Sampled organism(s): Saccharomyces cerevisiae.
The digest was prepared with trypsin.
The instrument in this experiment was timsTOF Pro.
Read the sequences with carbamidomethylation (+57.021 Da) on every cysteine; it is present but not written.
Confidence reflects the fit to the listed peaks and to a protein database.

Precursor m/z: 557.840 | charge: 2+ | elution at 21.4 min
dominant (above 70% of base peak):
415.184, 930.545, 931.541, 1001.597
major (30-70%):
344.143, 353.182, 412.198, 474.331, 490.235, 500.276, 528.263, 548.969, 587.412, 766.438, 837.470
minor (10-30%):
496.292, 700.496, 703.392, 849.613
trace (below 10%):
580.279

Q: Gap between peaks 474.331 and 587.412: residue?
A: The difference is 113.081, which corresponds to leucine or isoleucine (L/I), residue mass 113.084.

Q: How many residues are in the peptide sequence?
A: It contains 10 residues.

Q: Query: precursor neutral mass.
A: Result 1113.665 Da; calc: (m/z − 1.00728) × 2.

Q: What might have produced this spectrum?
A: IADDLLLTLK, confident, 99%

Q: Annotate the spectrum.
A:
* 344.143 = internal DDL
* 415.184 = b4
* 474.331 = y4
* 528.263 = b5
* 587.412 = y5
* 700.496 = y6
* 837.470 = b8-H2O
* 930.545 = y8
* 1001.597 = y9

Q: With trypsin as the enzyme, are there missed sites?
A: The peptide contains none.

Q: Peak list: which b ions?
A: b4 and b5.

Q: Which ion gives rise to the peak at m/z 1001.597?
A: m/z 1001.597 corresponds to y9, i.e. the last 9 residues (ADDLLLTLK), charge 1+.